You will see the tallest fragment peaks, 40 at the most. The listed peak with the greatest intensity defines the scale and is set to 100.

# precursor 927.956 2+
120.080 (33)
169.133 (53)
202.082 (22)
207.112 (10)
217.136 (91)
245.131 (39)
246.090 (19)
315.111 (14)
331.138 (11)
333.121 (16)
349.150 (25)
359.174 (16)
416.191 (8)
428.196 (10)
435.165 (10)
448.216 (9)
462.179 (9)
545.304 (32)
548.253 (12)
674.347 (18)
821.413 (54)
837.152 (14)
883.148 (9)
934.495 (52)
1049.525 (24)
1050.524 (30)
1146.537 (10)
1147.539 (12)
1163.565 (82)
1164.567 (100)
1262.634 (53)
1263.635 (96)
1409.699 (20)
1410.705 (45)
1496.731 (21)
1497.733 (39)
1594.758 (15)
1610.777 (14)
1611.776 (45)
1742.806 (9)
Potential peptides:
1. IMNSFVNDIFERIAGE | 99%
Modifications: none; Formula: C82H127N21O26S; Bond coverage: 10 of 15; Observed mass: 1853.897 Da; Residues whose order the peaks leave open: I1-M2, R12-E16
Peak assignments: immonium F (120.080); internal NS (202.082); a2 (217.136); b2 (245.131); internal MN (246.090); internal MNS-H2O (315.111); internal NSF-H2O (331.138); internal MNS (333.121); internal NSF (349.150); b3 (359.174); b4-H2O (428.196); internal NSFV (448.216); y5 (545.304); y6 (674.347); y7 (821.413); y8 (934.495); y9 (1049.525); y9 iso1 (1050.524); y10-NH3 (1146.537); y10-NH3 iso1 (1147.539); y10 (1163.565); y10 iso1 (1164.567); y11 (1262.634); y12 (1409.699); y13 (1496.731); y14 (1610.777)

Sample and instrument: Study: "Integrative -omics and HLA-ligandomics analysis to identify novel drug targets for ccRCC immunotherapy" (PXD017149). The sample comes from Homo sapiens. Experimental condition: material: tumor tissue; clinical group: clear cell renal cell carcinoma; extract: HLA class II peptides (Tü39 and L243 immunoprecipitation). Was there a digestion step? No, the peptides were measured without protease treatment. Instrument: LTQ Orbitrap, HCD.